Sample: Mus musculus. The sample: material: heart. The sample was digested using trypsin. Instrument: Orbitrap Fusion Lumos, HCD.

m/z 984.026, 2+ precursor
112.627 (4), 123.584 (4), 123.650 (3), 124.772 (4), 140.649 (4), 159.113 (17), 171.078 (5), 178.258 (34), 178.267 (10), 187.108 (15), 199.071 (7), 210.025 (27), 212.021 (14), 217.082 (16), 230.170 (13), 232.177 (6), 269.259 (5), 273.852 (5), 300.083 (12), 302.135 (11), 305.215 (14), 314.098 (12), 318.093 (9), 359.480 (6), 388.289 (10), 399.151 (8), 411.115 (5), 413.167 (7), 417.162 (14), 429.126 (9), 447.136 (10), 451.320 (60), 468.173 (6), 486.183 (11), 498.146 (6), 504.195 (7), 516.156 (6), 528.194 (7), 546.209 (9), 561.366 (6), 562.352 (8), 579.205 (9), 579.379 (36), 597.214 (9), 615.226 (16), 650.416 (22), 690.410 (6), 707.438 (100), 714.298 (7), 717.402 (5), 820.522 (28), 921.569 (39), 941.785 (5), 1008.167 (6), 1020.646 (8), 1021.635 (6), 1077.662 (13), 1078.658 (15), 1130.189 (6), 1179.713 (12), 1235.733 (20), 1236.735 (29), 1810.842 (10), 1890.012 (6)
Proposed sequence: SVDDSEVGTGVTIGAQK(tmtpro)
Match confidence: 0.90
Molecular formula: C76[13C]7H140N20[15N]2O32 | Calculated monoisotopic mass: 1966.0180 Da | Cleavages seen: 13 of 16 | Source protein: Titin (Ttn, A2ASS6) | Taxon: Mus musculus | Residues the ladder does not order: S1-V2, E6-V7, G8-T9
Annotated peaks:
159.113 → a2
187.108 → b2
199.071 → internal SE-18
217.082 → internal SE
300.083 → internal DDS-18
302.135 → b3
305.215 → whole tag
318.093 → internal DDS
399.151 → b4-18
417.162 → b4
447.136 → internal DDSE
451.320 → y1
486.183 → b5-18
504.195 → b5
561.366 → y2-18
562.352 → y2-17
579.379 → y2
615.226 → b6-18
650.416 → y3
690.410 → y4-17
707.438 → y4
714.298 → b7-18
820.522 → y5
921.569 → y6
1020.646 → y7
1077.662 → y8
1078.658 → y8 M+1
1235.733 → y10
1236.735 → y10 M+1